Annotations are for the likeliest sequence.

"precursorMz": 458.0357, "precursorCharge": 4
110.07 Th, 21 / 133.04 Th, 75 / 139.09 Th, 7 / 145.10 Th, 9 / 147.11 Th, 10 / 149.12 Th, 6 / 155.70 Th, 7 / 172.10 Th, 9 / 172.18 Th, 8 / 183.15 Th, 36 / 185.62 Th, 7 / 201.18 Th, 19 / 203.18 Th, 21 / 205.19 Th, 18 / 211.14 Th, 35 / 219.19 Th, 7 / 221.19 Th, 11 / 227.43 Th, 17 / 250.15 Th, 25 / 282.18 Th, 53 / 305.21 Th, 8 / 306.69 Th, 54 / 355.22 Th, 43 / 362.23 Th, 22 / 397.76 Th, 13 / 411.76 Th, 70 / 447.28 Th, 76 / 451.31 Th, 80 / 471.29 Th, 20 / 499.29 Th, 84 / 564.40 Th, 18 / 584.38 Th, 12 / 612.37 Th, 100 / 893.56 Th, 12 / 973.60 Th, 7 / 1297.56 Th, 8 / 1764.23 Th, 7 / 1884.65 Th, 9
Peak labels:
b3	612.37
b2	499.29
y1	451.31
b6++	447.28
immonium C(cam)	133.04
b5++	411.76
b3++	306.69
int(PLA)	282.18
b4++	355.22
int(IP-CO)	183.15
int(IP)	211.14
b2++	250.15
b1	362.23
immonium H	110.07
a2	471.29
y2	564.40
a3	584.38
b6	893.56
Call: (+304.21)-GHIPLALC(+57.02)VLK(+304.21)
Match confidence: 99%
Modifications: an iTRAQ 8-plex tag on the N-terminus, carbamidomethylation on C8 and an iTRAQ 8-plex tag on K11 | Monoisotopic mass: 1828.1218 Da | Explained intensity: 80% | Bonds covered: 8 of 10 | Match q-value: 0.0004 | Measured neutral mass: 1828.114 Da | Order taken from the database: L7-V9

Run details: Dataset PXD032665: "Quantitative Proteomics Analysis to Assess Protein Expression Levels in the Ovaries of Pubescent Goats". The biological material was derived from Capra hircus. The peptides result from digestion with trypsin. The instrument in this experiment was Q Exactive HF.